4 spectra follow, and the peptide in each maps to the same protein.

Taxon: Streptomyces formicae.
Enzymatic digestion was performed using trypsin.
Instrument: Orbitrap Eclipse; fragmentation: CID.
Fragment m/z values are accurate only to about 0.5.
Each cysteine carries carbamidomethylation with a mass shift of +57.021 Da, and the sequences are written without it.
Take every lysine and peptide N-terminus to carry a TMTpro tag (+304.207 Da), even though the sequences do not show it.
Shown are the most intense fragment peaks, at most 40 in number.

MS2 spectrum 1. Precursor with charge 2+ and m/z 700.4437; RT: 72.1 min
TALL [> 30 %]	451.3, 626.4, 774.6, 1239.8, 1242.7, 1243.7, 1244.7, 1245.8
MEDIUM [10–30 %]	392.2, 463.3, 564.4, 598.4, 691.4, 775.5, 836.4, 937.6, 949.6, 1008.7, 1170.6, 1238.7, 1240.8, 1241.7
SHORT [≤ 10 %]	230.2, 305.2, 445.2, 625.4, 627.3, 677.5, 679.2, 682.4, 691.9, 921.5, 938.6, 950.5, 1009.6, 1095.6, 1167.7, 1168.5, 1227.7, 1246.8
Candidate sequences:
- SAYPLLK	99%
Annotated peaks:
mz,ion
392.2,b1
445.2,b2-H2O
451.3,y1
463.3,b2
564.4,y2
598.4,a3
626.4,b3
627.3,b3 M+1
677.5,y3
691.4,precursor-H2O++
774.6,y4
775.5,y4 M+1
836.4,b5
921.5,a6
937.6,y5
938.6,y5 M+1
949.6,b6
950.5,b6 M+1
1008.7,y6
1009.6,y6 M+1

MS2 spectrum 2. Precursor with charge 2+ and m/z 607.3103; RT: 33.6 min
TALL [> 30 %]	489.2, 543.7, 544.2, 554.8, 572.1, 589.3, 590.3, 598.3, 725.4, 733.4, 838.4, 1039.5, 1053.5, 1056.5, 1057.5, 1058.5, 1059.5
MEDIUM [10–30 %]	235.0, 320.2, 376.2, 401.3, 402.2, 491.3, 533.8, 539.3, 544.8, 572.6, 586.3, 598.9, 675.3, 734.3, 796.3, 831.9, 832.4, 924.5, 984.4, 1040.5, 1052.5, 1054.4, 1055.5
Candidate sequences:
- AYGEAQDR	99%
Annotated peaks:
mz,ion
376.2,b1
489.2,y4
539.3,b2
598.3,precursor-H2O++
675.3,y6
725.4,b4
796.3,b5
838.4,y7
924.5,b6
1039.5,b7
1040.5,b7 M+1

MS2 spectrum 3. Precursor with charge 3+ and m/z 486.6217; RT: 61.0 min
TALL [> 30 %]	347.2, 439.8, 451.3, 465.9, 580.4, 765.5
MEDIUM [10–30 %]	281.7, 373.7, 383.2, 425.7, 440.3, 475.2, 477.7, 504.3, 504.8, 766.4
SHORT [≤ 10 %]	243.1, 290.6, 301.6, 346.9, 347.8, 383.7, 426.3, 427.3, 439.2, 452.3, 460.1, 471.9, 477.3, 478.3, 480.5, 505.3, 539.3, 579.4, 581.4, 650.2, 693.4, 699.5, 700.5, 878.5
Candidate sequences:
- EAPYIEK	99%
Annotated peaks:
mz,ion
290.6,y2++
347.2,y3++
383.2,b4++
439.8,b5++
451.3,y1
452.3,y1 M+1
477.7,y5++
504.8,b6++
580.4,y2
581.4,y2 M+1
693.4,y3
765.5,b4
766.4,b4 M+1
878.5,b5

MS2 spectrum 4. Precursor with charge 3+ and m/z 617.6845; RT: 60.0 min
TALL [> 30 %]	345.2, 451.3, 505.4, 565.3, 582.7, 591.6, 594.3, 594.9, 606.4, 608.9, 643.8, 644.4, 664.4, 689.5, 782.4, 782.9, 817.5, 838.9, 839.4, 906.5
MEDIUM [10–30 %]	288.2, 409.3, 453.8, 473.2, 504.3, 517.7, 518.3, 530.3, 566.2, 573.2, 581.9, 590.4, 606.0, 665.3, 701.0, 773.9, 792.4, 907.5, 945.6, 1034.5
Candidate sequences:
- TVIAQQNQVNYIR	99%
Annotated peaks:
mz,ion
288.2,y2
409.3,b5++
451.3,y3
453.8,y7++
473.2,b6++
505.4,b2
517.7,y8++
530.3,b7++
565.3,y4
566.2,y4 M+1
581.9,y9++
590.4,a3
594.3,b8++
643.8,b9++
664.4,y5
665.3,y5 M+1
689.5,b4
701.0,b10++
782.4,b11++
792.4,y6
817.5,b5
838.9,b12++
906.5,y7
907.5,y7 M+1
945.6,b6
1034.5,y8

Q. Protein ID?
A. UPF0182 protein KY5_5326 (KY5_5326, A0A291QFT9).

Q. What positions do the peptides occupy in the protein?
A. EAPYIEK (334-340), TVIAQQNQVNYIR (626-638), SAYPLLK (850-856), AYGEAQDR (931-938).

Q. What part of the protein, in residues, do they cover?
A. 35 of 984 residues (4%).